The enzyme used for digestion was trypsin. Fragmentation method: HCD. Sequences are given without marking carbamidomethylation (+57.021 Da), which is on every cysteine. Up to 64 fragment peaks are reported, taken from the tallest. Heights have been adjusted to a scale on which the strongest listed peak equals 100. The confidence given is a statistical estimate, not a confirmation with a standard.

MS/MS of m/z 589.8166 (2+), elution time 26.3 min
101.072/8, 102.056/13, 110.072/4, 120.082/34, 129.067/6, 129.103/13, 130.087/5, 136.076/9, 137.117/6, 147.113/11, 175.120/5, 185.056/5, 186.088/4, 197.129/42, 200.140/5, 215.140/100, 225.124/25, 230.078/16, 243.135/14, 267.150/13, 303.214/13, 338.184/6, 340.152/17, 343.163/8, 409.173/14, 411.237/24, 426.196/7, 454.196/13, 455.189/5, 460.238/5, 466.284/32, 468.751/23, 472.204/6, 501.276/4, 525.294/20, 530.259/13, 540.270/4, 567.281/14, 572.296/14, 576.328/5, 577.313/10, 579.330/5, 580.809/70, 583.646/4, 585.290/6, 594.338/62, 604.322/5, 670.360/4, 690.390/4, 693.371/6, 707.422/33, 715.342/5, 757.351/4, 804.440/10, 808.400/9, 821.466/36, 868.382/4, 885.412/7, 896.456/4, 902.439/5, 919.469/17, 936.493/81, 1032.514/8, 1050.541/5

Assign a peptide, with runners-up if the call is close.
ELDNLQYRK
Assignment confidence: confident, 99%

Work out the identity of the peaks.
* 215.140 = a2+
* 936.493 = y7+
* 580.809 = prec-H2O++
* 594.338 = y4+
* 821.466 = y6+
* 707.422 = y5+
* 225.124 = b2-H2O+
* 411.237 = y6++
* 468.751 = y7++
* 525.294 = y8++
* 919.469 = y7-NH3+
* 340.152 = b3-H2O+
* 230.078 = DN internal
* 243.135 = b2+
* 567.281 = b5-H2O+
* 102.056 = a1+
* 303.214 = y2+
* 129.103 = y1-H2O+
* 454.196 = b4-H2O+
* 147.113 = y1+
* 577.313 = y4-NH3+
* 804.440 = y6-NH3+
* 136.076 = imm(Y)
* 1032.514 = b8+
* 343.163 = LDN internal
* 101.072 = imm(Q)
* 472.204 = b4+
* 585.290 = b5+
* 460.238 = y7-NH3++
* 576.328 = y4-H2O+
* 130.087 = y1-NH3+
* 690.390 = y5-NH3+